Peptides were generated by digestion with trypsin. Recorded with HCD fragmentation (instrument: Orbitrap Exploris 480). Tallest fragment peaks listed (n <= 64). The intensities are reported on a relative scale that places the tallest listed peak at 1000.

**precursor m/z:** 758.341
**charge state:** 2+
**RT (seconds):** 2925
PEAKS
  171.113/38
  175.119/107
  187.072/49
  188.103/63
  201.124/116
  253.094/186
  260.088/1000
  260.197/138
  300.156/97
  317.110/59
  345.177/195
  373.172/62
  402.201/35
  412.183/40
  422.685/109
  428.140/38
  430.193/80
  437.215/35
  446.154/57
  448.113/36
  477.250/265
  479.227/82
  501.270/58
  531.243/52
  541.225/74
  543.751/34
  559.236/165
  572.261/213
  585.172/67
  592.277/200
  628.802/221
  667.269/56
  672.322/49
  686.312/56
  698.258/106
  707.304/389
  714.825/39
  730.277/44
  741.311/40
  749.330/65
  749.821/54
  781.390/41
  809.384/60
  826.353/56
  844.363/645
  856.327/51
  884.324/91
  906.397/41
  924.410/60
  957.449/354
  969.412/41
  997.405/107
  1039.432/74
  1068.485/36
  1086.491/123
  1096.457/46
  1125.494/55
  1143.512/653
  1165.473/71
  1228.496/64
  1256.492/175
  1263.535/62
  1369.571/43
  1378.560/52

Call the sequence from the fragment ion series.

The 2+ precursor at m/z 758.341 corresponds to a neutral mass of 1514.667 Da.

y ladder as read from the C-terminus, with water plus a proton (19.018) as the base:
y2 260.197: +241.179 = a gap that may be K + L/I (this step gives no order)
y4 477.250: +217.053 = a gap that may be C(+57.02) + G (this step gives no order)
y5 592.277: +115.027 = D
y6 707.304: +115.027 = D
y7 844.363: +137.059 = H
y8 957.449: +113.086 = L/I
y9 1086.491: +129.042 = E
y10 1143.512: +57.021 = G
MH+ exceeds the last y ion by 372.16, corresponding to a gap consistent with W + W

b series from the N-terminal end, starting value H+ (1.007):
b? 260.088: +259.081 = a gap that may be C(+57.02) + V, or M + Q (this step gives no order)
b? 373.172: +113.084 = L/I
b? 430.193: +57.021 = G
b? 559.236: +129.043 = E
b? 672.322: +113.086 = L/I
b? 809.384: +137.062 = H
b? 924.410: +115.026 = D
b? 1039.432: +115.022 = D
b? 1096.457: +57.025 = G
b? 1256.492: +160.035 = C(+57.02)
b? 1369.571: +113.079 = L/I
MH+ less water exceeds the last b ion by 128.09, corresponding to K

The steps fix [259.081]LGELHDDGC(cam)LK, where a mass stands for residues that they leave open. L stands for leucine or isoleucine, which have the same mass.

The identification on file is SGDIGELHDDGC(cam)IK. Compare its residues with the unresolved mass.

259.081: SGD, 259.080 by calculation
Its calculated mass is 1514.667 Da, and the precursor gives 1514.667.

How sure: high
Fragment assignments: 260.088 b3; 1143.512 y10; 844.363 y7; 707.304 y6; 957.449 y8; 477.250 y4; 628.802 y11 2+; 572.261 y10 2+; 592.277 y5; 345.177 a4; 253.094 int HD; 1256.492 b12; 559.236 b6; 260.197 y2; 1086.491 y9; 422.685 y7 2+; 300.156 int IGE; 479.227 y8 2+; 430.193 b5; 541.225 b6-H2O; 1039.432 b10; 749.330 p-H2O 2+; 1228.496 a12; 373.172 b4; 924.410 b9; 809.384 b8; 826.353 y7-H2O; 686.312 y12 2+; 1125.494 y10-H2O; 531.243 a6; 187.072 int GE; 672.322 b7; 1096.457 b11; 1369.571 b13; 781.390 a8; 906.397 b9-H2O; 412.183 b5-H2O; 714.825 y13 2+; 171.113 int IG; 448.113 int DDGC(cam); 1068.485 y9-H2O; 402.201 a5; 437.215 int GELH; 543.751 y9 2+